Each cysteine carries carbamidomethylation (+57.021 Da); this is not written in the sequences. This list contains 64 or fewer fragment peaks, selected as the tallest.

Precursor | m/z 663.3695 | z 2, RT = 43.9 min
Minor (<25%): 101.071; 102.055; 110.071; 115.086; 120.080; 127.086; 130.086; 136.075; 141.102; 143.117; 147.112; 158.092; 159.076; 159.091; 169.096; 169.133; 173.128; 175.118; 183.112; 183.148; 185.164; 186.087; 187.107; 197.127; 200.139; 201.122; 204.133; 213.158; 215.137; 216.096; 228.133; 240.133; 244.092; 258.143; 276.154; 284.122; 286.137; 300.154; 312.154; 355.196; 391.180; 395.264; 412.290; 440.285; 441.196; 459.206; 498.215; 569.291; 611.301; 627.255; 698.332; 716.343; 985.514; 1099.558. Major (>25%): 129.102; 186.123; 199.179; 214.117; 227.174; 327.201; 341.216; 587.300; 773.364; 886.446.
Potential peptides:
- IINVIGEPVDEK	very strong, 99%
PTMs: none; Calculated monoisotopic mass: 1324.7238 Da; Error: +0.5 ppm; Protein: ATP synthase subunit beta (atpB, B7FS46); Precursor neutral mass: 1324.724 Da; Stretches of unproven order: P8-V9
Fragment assignments: 199.179 -> a2, 587.300 -> y5, 341.216 -> b3, 773.364 -> y7, 886.446 -> y8, 227.174 -> b2, 186.123 -> int. NV-CO, 129.102 -> y1-H2O, 214.117 -> int. NV, 327.201 -> int. INV, 312.154 -> int. PVD, 1099.558 -> y10, 228.133 -> int. IN, 391.180 -> y3, 440.285 -> b4, 276.154 -> y2, 412.290 -> a4, 147.112 -> y1, 441.196 -> int. EPVD, 258.143 -> y2-H2O, 985.514 -> y9, 169.133 -> int. PV-CO, 569.291 -> y5-H2O, 102.055 -> imm(E), 185.164 -> int. VI-CO, 197.127 -> int. PV, 130.086 -> y1-NH3, 716.343 -> y6, 698.332 -> y6-H2O, 284.122 -> int. GEP, 213.158 -> int. VI, 200.139 -> int. IN-CO, 300.154 -> int. IGE

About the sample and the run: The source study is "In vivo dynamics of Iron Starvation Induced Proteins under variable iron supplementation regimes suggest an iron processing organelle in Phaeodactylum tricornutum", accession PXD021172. Organism: Phaeodactylum tricornutum. Sample conditions: material: cells. Digestion was done with trypsin. Measured on Q Exactive Plus.